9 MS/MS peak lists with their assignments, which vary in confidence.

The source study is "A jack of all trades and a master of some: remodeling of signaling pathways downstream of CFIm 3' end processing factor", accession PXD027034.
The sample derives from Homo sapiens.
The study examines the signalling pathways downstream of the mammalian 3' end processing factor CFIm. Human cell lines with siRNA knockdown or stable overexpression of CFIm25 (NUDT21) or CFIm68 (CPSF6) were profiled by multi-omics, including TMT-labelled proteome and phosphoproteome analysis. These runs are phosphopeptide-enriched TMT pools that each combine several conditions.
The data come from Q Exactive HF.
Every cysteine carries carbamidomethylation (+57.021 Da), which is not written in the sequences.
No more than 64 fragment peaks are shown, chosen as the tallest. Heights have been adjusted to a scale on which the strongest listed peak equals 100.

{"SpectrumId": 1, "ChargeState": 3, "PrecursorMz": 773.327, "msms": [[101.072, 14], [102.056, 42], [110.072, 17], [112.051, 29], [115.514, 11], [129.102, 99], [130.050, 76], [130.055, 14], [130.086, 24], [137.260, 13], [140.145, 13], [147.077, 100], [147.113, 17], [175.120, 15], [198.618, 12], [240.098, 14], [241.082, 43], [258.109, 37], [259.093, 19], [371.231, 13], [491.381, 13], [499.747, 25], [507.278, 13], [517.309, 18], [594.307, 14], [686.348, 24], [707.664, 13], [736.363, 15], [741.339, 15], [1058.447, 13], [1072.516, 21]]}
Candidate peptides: unidentified

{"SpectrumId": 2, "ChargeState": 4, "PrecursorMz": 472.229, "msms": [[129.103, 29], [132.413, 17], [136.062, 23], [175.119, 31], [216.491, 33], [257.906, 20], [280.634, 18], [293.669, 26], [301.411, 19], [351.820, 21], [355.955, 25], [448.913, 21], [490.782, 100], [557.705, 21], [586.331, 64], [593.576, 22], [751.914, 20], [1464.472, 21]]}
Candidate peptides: no peptide assigned

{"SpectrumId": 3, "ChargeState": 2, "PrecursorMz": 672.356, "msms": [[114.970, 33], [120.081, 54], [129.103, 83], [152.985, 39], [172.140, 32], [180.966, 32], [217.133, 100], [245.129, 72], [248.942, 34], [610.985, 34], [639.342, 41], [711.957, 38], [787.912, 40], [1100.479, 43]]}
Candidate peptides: no reliable match

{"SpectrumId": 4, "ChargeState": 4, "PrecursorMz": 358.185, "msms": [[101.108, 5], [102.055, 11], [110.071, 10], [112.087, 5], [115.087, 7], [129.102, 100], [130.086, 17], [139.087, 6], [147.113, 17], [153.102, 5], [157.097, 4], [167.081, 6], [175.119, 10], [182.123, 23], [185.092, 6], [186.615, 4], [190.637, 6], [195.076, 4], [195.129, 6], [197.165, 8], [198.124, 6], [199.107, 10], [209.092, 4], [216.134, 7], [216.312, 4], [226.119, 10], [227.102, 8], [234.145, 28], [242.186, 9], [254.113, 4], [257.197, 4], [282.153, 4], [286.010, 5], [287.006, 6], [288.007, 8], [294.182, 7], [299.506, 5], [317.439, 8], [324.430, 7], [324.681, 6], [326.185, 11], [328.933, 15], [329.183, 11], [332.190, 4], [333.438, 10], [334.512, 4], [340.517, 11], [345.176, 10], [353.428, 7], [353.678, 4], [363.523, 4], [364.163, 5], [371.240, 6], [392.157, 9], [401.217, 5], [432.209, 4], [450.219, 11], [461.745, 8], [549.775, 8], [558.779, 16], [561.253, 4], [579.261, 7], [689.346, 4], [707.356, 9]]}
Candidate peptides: no reliable match

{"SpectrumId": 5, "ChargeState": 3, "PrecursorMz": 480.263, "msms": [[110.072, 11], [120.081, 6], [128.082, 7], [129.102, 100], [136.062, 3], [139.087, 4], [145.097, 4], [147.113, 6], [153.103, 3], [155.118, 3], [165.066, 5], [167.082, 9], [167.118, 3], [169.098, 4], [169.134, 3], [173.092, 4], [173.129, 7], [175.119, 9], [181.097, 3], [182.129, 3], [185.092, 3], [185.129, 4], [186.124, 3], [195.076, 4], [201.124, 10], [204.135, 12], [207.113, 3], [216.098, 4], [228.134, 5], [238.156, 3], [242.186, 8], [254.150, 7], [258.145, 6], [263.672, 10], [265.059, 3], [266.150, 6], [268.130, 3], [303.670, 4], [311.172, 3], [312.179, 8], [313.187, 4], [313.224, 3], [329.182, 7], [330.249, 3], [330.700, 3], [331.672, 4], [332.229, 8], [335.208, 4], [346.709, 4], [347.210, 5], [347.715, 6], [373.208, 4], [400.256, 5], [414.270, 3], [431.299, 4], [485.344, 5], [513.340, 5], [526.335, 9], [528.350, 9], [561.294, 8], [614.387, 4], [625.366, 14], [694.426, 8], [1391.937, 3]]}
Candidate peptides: unknown

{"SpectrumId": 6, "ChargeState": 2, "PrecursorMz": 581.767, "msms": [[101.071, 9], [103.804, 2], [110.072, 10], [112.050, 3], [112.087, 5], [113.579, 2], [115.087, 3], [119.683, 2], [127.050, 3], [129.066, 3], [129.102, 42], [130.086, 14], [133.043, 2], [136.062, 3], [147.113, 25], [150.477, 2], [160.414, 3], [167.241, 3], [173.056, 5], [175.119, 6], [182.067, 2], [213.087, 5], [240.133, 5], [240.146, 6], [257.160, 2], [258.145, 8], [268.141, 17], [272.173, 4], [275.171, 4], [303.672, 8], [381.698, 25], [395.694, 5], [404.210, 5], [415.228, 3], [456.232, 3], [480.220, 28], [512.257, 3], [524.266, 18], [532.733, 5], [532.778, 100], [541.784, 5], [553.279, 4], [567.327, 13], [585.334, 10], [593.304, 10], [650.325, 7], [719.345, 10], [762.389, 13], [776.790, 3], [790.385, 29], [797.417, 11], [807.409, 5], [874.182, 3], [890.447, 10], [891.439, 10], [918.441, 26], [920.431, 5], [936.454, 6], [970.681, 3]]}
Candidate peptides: unassigned

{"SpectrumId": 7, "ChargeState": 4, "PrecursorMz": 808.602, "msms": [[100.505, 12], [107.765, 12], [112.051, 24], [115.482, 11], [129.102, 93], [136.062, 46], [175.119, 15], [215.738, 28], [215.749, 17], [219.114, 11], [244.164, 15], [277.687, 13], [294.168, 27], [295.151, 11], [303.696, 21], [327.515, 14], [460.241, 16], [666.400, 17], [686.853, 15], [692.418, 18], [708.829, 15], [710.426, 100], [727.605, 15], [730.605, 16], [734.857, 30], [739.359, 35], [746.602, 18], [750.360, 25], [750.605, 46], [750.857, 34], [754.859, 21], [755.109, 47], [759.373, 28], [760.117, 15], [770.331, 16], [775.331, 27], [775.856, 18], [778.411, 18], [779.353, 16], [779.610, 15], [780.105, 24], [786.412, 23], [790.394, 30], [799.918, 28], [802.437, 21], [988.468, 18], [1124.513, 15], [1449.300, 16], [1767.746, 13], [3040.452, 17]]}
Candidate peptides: none found

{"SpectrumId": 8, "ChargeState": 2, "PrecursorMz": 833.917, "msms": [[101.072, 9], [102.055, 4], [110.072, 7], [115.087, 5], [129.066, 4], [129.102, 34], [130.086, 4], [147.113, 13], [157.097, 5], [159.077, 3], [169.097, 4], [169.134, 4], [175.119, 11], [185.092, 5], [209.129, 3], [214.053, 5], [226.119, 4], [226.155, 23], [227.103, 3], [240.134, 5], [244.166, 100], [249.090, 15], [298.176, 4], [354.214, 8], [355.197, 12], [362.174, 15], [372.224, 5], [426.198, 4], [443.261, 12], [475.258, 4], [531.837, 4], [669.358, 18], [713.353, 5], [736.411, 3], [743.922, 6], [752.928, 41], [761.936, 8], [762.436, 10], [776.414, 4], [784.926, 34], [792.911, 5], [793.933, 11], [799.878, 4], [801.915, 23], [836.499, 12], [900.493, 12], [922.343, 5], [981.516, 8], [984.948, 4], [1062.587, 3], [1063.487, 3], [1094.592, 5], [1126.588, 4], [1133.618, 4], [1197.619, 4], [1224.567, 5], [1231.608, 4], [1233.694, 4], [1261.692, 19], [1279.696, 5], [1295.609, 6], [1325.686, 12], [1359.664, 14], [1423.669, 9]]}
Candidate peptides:
* TM[Oxidation]LLLSRS[Phospho]PEAQPK	0.80
* TM[Oxidation]LLLS[Phospho]RSPEAQPK	0.20
Too few site-determining ions to place the modification firmly.
Explained peaks (top candidate): 101.07 [immonium Q], 102.06 [immonium E], 129.10 [y1-18], 130.09 [y1-17], 147.11 [y1], 185.09 [b2-64], 226.12 [internal QP], 226.16 [y2-18], 227.10 [internal PE], 244.17 [y2], 249.09 [b2], 298.18 [b3-64], 354.21 [y3-18], 355.20 [y3-17], 362.17 [b3], 372.22 [y3], 426.20 [internal PEAQ], 443.26 [y4], 475.26 [b4], 669.36 [y6], 784.93 [precursor-98(2+)], 801.92 [precursor-64(2+)], 900.49 [b8-98], 981.52 [y9-98], 1094.59 [y10-98], 1126.59 [b10-98], 1197.62 [b11-98], 1224.57 [b10], 1231.61 [b11-64], 1295.61 [b11], 1325.69 [b12-98], 1359.66 [b12-64], 1423.67 [b12]

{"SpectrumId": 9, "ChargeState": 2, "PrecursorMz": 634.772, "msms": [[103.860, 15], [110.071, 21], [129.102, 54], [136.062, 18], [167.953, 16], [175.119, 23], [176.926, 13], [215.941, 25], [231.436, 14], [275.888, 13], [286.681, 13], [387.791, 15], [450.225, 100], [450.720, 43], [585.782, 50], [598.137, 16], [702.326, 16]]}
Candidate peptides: not identified